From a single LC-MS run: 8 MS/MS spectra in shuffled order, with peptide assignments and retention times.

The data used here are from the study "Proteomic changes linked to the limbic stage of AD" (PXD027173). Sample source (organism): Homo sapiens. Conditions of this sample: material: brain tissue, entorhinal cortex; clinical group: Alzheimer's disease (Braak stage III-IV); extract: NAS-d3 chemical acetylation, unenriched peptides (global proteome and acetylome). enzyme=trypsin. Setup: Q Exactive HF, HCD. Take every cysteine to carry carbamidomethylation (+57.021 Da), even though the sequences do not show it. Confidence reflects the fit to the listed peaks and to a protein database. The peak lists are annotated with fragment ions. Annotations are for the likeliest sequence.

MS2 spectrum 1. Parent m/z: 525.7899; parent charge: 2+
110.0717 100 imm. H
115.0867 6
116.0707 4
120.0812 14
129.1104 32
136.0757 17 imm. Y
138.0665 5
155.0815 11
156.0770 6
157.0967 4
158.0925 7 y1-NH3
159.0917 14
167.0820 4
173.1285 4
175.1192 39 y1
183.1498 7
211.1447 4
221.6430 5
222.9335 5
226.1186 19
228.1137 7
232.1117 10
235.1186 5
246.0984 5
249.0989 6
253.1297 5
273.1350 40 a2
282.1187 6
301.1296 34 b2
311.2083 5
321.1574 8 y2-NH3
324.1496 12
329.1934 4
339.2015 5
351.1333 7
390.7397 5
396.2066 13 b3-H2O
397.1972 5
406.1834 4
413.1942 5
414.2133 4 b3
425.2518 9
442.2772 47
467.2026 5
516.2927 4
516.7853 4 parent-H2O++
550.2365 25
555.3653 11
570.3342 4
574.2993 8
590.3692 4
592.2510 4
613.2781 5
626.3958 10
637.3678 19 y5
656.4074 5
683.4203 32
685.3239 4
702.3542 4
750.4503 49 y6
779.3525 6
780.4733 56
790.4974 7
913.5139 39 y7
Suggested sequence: HYLLSVYR - very likely
tR = 70.4 min

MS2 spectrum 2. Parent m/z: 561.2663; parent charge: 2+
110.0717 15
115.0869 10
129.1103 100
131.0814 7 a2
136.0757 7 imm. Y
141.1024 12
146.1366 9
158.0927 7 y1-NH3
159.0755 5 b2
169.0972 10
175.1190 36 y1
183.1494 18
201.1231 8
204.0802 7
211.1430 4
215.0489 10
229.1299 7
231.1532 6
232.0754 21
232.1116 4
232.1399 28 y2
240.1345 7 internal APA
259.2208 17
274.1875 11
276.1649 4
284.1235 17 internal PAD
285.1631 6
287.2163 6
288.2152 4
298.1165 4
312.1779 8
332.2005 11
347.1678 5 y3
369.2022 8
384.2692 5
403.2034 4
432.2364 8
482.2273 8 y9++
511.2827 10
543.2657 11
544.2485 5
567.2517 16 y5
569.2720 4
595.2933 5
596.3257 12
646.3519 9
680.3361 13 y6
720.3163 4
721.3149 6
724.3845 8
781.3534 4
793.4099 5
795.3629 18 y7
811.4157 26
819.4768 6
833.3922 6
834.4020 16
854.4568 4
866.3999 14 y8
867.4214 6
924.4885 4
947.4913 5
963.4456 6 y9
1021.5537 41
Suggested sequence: SAPADLGYDGR - near certain
tR = 55.1 min

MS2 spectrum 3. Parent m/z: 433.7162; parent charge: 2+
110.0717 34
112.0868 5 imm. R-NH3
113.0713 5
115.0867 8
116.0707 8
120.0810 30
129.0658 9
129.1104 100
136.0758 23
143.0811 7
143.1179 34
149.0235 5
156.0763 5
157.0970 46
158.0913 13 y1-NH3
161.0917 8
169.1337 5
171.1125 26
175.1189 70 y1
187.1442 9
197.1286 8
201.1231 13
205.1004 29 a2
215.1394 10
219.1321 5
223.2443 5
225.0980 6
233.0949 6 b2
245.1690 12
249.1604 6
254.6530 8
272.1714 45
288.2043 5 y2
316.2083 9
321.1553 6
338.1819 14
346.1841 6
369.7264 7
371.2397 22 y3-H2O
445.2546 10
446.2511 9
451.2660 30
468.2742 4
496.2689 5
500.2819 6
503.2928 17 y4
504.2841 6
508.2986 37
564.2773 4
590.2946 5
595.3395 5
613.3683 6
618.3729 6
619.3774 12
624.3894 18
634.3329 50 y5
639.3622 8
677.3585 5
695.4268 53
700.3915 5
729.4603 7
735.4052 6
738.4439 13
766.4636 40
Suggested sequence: TMMNTLR - very likely
tR = 46.0 min

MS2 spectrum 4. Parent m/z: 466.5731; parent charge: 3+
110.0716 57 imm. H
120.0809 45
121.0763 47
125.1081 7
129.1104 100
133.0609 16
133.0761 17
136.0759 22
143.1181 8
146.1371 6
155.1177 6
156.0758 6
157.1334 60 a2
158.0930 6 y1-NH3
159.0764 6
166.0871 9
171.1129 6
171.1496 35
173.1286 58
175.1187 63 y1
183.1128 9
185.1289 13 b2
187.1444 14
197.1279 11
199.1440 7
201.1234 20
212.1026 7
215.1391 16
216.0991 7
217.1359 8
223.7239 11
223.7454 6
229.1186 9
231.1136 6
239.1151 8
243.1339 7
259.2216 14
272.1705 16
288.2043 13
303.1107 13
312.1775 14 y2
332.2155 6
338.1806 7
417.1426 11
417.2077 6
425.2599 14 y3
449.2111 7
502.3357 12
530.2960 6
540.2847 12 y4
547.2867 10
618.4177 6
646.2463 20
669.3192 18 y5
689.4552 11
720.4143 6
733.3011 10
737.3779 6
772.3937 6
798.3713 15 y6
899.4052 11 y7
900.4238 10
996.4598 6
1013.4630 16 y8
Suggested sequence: ALSLNTEEDIHR - near certain
tR = 64.2 min

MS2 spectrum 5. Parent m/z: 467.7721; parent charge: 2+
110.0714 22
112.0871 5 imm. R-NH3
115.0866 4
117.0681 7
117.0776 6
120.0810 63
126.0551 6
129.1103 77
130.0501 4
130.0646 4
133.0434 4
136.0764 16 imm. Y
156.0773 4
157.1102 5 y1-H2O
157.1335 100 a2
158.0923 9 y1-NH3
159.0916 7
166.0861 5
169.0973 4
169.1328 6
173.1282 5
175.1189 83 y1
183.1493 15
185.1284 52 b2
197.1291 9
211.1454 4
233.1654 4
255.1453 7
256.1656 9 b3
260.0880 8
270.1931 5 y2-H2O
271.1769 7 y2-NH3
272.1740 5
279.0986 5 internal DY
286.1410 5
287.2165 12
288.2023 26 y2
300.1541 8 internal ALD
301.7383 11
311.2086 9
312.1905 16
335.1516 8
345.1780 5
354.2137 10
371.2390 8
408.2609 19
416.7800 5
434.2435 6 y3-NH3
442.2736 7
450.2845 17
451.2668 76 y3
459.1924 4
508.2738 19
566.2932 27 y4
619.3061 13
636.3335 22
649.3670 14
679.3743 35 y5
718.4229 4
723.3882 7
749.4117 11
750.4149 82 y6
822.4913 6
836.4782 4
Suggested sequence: ALALDYLR - near certain
tR = 97.2 min

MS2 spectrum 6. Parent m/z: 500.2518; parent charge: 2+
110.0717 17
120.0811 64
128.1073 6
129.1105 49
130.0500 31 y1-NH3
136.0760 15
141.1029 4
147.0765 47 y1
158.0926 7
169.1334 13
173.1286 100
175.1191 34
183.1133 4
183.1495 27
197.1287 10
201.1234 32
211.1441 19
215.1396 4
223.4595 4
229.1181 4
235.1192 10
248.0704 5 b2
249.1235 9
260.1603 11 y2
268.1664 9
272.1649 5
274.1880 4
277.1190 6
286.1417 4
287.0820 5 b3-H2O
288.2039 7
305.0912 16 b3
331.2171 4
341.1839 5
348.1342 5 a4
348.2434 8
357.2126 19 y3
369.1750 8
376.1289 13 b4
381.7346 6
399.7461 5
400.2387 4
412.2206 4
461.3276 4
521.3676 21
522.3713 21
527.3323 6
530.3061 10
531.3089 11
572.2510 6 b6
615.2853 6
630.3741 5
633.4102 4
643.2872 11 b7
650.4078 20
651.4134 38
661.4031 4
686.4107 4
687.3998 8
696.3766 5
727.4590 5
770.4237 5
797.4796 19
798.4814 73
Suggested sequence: CSGAPVAPLQ - near certain
tR = 70.8 min

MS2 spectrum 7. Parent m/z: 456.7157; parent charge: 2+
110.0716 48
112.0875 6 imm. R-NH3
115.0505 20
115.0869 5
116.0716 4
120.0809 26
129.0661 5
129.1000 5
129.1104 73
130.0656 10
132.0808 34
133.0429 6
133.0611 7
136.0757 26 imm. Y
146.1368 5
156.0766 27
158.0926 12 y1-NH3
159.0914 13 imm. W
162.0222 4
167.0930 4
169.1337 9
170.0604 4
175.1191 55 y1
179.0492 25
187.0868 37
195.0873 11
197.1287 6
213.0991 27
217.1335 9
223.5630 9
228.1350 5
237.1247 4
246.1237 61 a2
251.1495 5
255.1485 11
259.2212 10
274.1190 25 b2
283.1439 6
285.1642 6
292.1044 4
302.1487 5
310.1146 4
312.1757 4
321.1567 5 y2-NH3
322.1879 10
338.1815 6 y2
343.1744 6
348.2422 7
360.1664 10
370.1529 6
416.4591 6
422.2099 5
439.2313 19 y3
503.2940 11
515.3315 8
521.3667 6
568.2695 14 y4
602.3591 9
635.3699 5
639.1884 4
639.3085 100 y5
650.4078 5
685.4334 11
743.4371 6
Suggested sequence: SWAETYR - near certain
tR = 51.0 min

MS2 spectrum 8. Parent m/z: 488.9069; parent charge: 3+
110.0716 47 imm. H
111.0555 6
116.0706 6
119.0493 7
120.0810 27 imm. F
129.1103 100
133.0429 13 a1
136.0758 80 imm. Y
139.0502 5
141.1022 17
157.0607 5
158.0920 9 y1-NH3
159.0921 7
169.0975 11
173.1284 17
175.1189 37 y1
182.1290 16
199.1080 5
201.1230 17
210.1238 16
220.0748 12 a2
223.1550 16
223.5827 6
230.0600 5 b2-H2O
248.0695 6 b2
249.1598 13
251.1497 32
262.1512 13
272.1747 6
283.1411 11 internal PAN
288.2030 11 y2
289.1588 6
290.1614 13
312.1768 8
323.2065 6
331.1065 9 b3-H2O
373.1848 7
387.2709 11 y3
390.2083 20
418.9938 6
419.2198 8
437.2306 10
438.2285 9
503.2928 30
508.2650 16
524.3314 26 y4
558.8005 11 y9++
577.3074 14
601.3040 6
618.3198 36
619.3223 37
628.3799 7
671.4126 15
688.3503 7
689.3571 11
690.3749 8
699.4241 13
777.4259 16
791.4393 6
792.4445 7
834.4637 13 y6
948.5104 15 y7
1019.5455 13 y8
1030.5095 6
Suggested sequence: CSTPANYFHVLR - near certain
tR = 85.3 min